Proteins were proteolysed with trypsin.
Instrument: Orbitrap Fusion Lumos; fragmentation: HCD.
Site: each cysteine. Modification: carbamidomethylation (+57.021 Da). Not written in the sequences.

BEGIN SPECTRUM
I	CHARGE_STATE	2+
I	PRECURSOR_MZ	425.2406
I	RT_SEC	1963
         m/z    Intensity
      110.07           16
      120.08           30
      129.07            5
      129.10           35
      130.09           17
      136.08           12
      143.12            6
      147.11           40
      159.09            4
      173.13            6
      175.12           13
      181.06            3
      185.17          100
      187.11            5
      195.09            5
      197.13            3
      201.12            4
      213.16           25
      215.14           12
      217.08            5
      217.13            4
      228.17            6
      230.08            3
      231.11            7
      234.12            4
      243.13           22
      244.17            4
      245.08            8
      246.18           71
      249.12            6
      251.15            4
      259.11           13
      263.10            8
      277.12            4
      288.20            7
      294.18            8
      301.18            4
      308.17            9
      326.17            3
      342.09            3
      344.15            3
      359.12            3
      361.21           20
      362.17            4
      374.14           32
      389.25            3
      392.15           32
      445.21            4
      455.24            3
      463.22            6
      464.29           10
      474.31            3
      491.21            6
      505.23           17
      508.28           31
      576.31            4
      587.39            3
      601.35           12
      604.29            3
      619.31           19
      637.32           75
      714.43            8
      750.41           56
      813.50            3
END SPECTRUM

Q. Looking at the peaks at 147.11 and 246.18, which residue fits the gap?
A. Subtraction gives 99.07, which matches the residue mass of valine (V) (99.07).

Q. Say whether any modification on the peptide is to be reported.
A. No, none.

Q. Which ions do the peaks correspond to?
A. 120.08 is immonium F, 129.10 is y1-18, 130.09 is y1-17, 147.11 is y1, 185.17 is a2, 213.16 is b2, 215.14 is internal LE-28, 228.17 is y2-18, 243.13 is internal LE, 246.18 is y2, 249.12 is internal EF-28, 259.11 is internal EF-18, 263.10 is internal FD, 277.12 is internal EF, 361.21 is y3, 362.17 is internal FDV, 374.14 is internal EFD-18, 392.15 is internal EFD, 491.21 is internal EFDV, 505.23 is internal LEFD, 508.28 is y4, 619.31 is y5-18, 637.32 is y5, 750.41 is y6

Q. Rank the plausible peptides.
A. VLEFDVK
Confidence in the match: 99%

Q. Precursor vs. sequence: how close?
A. m/z calculated: 425.2395. Resulting error: +2.7 ppm.

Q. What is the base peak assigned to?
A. Ion: a2. m/z: 185.17. Corresponds to the first 2 residues (VL), charge 1+, minus CO.

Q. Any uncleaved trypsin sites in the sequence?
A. No missed cleavages.